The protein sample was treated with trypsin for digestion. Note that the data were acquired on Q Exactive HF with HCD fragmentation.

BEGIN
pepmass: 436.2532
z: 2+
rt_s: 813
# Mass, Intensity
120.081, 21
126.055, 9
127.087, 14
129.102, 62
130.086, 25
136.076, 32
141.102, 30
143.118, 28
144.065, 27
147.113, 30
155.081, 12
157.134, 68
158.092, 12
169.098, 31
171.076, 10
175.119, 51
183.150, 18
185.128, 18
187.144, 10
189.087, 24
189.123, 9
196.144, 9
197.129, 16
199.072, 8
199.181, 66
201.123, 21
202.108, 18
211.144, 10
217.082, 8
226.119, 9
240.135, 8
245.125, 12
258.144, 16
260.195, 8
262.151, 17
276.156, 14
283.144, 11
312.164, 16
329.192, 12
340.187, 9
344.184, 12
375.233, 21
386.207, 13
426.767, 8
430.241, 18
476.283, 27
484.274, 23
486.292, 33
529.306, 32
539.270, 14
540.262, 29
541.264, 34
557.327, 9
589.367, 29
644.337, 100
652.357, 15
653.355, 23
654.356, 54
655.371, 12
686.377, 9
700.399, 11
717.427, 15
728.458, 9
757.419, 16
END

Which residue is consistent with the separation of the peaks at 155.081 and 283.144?
The peaks are 128.063 apart, matching glutamine (Q) with residue mass 128.059.

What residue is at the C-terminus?
R = arginine.

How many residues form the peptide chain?
8 residues.

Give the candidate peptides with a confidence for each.
GPQITLSR
Match probability: 99%
Also possible: none in contention

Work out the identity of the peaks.
175.119 = y1+, 262.151 = y2+, 375.233 = y3+, 476.283 = y4+, 589.367 = y5+, 717.427 = y6+, 155.081 = b2+, 283.144 = b3+, 158.092 = y1-NH3+, 245.125 = y2-NH3+, 700.399 = y6-NH3+, 127.087 = a2+